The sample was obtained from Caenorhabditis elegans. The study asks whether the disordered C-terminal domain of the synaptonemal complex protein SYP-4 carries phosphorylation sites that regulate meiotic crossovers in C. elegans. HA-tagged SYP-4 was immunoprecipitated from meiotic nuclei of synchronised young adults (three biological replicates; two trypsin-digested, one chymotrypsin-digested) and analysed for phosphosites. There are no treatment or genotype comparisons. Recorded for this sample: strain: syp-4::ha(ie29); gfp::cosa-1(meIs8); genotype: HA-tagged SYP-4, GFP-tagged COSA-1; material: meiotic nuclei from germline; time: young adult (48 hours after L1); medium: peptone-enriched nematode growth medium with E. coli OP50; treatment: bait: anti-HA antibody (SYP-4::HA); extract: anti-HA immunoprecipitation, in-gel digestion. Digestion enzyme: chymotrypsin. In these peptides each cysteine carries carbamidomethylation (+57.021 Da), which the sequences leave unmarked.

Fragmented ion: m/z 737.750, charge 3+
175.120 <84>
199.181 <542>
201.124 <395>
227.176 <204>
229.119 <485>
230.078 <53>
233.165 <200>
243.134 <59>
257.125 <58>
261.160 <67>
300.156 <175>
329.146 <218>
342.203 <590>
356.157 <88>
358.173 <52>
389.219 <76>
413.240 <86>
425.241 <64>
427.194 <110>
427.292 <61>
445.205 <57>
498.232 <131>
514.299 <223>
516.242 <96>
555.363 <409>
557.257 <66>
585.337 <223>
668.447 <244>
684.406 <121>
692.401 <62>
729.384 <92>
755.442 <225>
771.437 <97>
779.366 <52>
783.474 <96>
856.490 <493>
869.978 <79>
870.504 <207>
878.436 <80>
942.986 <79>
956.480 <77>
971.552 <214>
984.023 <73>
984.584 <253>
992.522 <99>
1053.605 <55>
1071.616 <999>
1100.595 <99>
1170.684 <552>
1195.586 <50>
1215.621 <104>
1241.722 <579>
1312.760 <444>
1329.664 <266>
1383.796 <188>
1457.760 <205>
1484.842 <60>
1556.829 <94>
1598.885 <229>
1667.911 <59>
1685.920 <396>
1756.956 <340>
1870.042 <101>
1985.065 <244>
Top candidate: LIDLASGGTAAAVSKTAVAPIER
Chance of being right: 99%
PTMs: none
Bond coverage: 19 of 22
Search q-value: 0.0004
Termini: one end was not made by the enzyme
Residues the ladder does not order: P20-E22
Assignments: 175.120 = y_1+ | 199.181 = a_2+ | 201.124 = int. ID-CO | 227.176 = b_2+ | 229.119 = int. ID | 243.134 = int. IE | 300.156 = int. DLA | 342.203 = b_3+ | 413.240 = int. IDLA | 514.299 = y_4+ | 585.337 = y_5+ | 684.406 = y_6+ | 692.401 = y_14++ | 755.442 = y_7+ | 771.437 = y_16++ | 856.490 = y_8+ | 869.978 = y_19-H2O++ | 984.023 = y_21-H2O++ | 984.584 = y_9+ | 1053.605 = y_10-H2O+ | 1071.616 = y_10+ | 1170.684 = y_11+ | 1241.722 = y_12+ | 1312.760 = y_13+ | 1383.796 = y_14+ | 1484.842 = y_15+ | 1598.885 = y_17+ | 1667.911 = y_18-H2O+ | 1685.920 = y_18+ | 1756.956 = y_19+ | 1870.042 = y_20+ | 1985.065 = y_21+